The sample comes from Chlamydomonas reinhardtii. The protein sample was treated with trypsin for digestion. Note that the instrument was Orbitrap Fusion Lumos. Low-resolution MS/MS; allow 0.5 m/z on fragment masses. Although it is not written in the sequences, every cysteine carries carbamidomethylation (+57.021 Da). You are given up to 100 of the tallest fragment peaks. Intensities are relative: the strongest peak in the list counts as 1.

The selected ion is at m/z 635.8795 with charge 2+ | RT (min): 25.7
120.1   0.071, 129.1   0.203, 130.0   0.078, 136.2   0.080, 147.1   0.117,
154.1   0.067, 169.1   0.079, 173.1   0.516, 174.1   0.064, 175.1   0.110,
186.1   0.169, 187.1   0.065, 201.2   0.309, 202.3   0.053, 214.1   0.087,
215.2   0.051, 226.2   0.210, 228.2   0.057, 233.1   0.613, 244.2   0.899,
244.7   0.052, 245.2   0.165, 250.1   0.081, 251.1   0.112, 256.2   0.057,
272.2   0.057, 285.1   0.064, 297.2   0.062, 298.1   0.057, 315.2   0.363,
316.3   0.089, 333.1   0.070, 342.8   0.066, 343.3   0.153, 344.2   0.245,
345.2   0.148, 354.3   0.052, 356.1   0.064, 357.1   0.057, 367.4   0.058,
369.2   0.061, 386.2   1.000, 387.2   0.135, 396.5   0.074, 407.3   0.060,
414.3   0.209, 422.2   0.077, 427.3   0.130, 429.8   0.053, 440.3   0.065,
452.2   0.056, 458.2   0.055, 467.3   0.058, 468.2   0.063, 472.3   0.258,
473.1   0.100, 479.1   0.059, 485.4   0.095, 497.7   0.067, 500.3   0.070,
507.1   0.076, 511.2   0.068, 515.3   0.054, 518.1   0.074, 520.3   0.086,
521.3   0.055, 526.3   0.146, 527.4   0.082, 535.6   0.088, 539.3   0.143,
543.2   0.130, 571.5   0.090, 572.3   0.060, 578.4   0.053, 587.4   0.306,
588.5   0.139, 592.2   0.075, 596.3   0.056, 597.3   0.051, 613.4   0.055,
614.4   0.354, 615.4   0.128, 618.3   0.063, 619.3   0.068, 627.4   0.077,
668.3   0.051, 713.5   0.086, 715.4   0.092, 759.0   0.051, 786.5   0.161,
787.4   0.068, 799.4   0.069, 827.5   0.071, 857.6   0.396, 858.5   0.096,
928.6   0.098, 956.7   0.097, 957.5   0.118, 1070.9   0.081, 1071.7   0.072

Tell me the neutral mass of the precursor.
It comes to 1269.744 Da, via (m/z − 1.00728) × 2.

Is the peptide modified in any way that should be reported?
No, nothing to report.

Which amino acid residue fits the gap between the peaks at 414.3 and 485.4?
The gap equals 71.1 and corresponds to alanine (A), which has a residue mass of 71.0.

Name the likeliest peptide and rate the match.
- SLNVAAKPFVPK (0.99)

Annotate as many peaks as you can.
120.1: imm F, 129.1: y1-H2O, 147.1: y1, 173.1: a2, 201.2: b2, 226.2: y2-H2O, 244.2: y2, 297.2: b3-H2O, 315.2: b3, 343.3: y3, 386.2: a4, 414.3: b4, 467.3: b5-H2O, 468.2: b5-NH3, 472.3: y4-H2O, 485.4: b5, 539.3: b6-NH3, 587.4: y5, 588.5: y5 isotope, 715.4: y6, 786.5: y7, 787.4: y7 isotope, 857.6: y8, 858.5: y8 isotope, 928.6: b9, 956.7: y9